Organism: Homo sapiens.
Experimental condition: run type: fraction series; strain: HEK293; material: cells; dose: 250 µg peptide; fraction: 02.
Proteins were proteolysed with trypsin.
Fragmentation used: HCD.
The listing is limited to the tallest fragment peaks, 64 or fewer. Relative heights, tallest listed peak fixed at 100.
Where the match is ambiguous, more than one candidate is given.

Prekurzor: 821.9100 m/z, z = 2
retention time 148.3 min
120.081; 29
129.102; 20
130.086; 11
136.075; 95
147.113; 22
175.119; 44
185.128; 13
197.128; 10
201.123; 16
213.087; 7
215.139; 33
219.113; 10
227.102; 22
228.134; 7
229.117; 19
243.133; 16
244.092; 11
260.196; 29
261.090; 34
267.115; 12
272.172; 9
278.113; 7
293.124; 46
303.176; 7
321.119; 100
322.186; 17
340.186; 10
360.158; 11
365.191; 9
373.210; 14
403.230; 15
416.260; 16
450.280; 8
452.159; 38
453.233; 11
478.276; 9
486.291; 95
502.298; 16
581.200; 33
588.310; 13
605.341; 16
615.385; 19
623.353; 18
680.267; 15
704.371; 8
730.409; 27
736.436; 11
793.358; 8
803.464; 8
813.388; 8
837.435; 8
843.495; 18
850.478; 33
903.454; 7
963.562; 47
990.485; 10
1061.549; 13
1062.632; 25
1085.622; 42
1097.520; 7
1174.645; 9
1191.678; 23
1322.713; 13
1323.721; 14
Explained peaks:
* 147.113 = y_1 +K
* 260.196 = y_2 +I
* 486.291 = y_4 +PE
* 623.353 = y_5 +H
* 736.436 = y_6 +L
* 850.478 = y_7 +N
* 963.562 = y_8 +I
* 1062.632 = y_9 +V
* 1191.678 = y_10 +E
* 1322.713 = y_11 +M
* 321.119 = b_3 +[Carbamyl]-GGY
* 452.159 = b_4 +M
* 581.200 = b_5 +E
* 680.267 = b_6 +V
* 793.358 = b_7 +I
* 129.102 = y_1-H2O
* 130.086 = y_1-NH3
* 605.341 = y_5-H2O
* 1174.645 = y_10-NH3
* 293.124 = a_3
* 201.123 = int(EV-CO)
* 215.139 = int(EI-CO)
* 227.102 = int(PE)
* 228.134 = int(IN)
* 229.117 = int(EV)
* 243.133 = int(EI)
* 261.090 = int(ME)
* 340.186 = int(PEI)
* 360.158 = int(MEV)
* 365.191 = int(NLH)
* 478.276 = int(INLH)
* 136.075 = immonium Y
* 1323.721 = y_11 M+1
Interpretation: [Carbamyl]-GGYMEVINLHPEIK (prob. 0.99)
Modified residues: carbamylation on the N-terminus
Molecular formula: C73H115N19O22S
Theoretical neutral mass: 1641.8185 Da
Cleavages seen: 10 of 13
Order not fixed by the main ion series: G1-Y3, P11-E12